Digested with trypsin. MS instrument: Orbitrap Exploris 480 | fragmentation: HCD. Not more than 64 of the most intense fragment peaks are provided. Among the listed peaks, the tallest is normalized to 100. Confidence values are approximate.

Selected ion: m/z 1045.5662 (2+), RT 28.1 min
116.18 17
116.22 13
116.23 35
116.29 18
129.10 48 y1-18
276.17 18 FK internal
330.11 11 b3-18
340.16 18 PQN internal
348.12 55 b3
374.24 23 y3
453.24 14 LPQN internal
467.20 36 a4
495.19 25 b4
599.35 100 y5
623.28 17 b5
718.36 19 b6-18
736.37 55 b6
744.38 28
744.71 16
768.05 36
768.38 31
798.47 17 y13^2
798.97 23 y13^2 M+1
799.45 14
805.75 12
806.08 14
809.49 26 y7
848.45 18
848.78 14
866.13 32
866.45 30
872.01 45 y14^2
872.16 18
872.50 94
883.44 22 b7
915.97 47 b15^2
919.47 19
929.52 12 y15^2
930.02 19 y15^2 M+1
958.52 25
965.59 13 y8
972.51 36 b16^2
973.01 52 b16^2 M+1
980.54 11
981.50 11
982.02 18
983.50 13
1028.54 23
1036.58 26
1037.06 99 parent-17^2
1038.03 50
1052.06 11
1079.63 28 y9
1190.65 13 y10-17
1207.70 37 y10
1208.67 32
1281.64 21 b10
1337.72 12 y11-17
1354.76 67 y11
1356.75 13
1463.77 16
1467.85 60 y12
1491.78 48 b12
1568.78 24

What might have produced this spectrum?
MTDFKLFQNRPLPQNIK (firm, 99%)

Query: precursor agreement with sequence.
m/z (calc) = 1045.5644; error = +1.7 ppm.

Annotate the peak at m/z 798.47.
Identity of m/z 798.47: y13^2 - the last 13 residues (KLFQNRPLPQNIK), charge 2+.